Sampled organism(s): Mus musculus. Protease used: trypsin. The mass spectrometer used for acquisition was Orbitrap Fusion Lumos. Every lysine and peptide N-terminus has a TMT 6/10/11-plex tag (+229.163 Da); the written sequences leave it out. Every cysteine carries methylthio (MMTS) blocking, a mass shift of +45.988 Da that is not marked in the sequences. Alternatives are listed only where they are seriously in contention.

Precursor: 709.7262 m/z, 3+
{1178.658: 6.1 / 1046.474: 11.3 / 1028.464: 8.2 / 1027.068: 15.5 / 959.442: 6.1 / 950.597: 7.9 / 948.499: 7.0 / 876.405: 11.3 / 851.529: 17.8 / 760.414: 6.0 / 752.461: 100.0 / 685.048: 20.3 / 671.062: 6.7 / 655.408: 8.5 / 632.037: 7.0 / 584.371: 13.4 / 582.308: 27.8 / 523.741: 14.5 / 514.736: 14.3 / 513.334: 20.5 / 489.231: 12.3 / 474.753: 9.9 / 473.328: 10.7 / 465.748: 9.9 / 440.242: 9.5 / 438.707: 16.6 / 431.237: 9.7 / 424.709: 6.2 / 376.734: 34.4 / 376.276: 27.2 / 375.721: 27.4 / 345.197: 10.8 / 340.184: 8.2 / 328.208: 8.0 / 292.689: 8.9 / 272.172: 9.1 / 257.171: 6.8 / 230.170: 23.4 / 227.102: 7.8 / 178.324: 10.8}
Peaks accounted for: intact tag at 230.170, y2++ at 257.171, y3++ at 292.689, y4++ at 328.208, b1 at 345.197, y1 at 376.276, y5++ at 376.734, y2 at 513.334, b4-H3PO4 at 582.308, y3 at 584.371, y4 at 655.408, y5 at 752.461, y6 at 851.529, b6 at 876.405, y7 at 950.597, b7-H2O at 959.442, b8-H2O at 1046.474, b10-H3PO4 at 1178.658
Call: DPAS[Phospho]PVTSLVVPAAHK
How sure: 99%
Other contenders: -
Calculated monoisotopic mass: 2126.1543 Da
Precursor error: +1.2 ppm
Backbone bonds with an ion: 9 of 15
Protein: Nascent polypeptide-associated complex subunit alpha, muscle-specific form (Naca, P70670)
Position in protein: 439-454
Species: Mus musculus
Precursor neutral mass: 2126.157 Da